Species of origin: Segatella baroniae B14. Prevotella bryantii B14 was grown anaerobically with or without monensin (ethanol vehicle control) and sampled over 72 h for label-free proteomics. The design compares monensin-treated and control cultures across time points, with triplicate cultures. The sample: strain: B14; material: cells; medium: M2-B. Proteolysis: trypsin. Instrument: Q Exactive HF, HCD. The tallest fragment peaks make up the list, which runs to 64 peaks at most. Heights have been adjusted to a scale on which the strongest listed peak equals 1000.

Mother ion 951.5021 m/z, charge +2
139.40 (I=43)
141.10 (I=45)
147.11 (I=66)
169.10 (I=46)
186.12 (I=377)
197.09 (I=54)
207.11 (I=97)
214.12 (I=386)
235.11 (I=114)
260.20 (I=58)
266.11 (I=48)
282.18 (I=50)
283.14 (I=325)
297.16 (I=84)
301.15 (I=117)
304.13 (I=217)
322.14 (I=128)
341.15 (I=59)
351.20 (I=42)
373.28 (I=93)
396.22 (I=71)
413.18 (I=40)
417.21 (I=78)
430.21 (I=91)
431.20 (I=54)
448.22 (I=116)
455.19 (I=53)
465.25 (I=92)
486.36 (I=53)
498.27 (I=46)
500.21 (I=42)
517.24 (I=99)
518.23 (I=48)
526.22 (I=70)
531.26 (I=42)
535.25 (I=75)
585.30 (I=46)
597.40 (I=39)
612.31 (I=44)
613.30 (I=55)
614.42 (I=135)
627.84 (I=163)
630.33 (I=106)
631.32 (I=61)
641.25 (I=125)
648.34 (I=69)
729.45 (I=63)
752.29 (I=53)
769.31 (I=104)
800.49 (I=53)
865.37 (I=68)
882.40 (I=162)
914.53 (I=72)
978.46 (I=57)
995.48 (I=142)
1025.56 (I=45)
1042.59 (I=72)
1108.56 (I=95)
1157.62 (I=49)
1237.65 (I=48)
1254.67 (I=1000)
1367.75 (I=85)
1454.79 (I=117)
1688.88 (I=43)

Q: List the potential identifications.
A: NVSFSLPDQNADQILIK
P(correct): 99%

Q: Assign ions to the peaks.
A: 147.11 y1, 260.20 y2, 373.28 y3, 486.36 y4, 614.42 y5, 729.45 y6, 800.49 y7, 914.53 y8, 1042.59 y9, 1157.62 y10, 1254.67 y11, 627.84 y11^2, 1367.75 y12, 1454.79 y13, 1688.88 y15, 214.12 b2, 301.15 b3, 448.22 b4, 535.25 b5, 648.34 b6, 597.40 y5-NH3, 1025.56 y9-NH3, 1237.65 y11-NH3, 197.09 b2-NH3, 283.14 b3-H2O, 430.21 b4-H2O, 431.20 b4-NH3, 517.24 b5-H2O, 630.33 b6-H2O, 186.12 a2, 207.11 SF-CO internal, 235.11 SF internal, 304.13 SFS-H2O internal, 322.14 SFS internal, 341.15 PDQ internal, 455.19 PDQN internal, 526.22 PDQNA internal, 641.25 PDQNAD internal

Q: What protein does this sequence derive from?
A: Uncharacterized protein (PBR_0434, D8DUF4), residues 48 to 64.

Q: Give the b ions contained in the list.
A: b2, b3, b4, b5 and b6.

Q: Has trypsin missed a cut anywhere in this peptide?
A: The peptide contains none.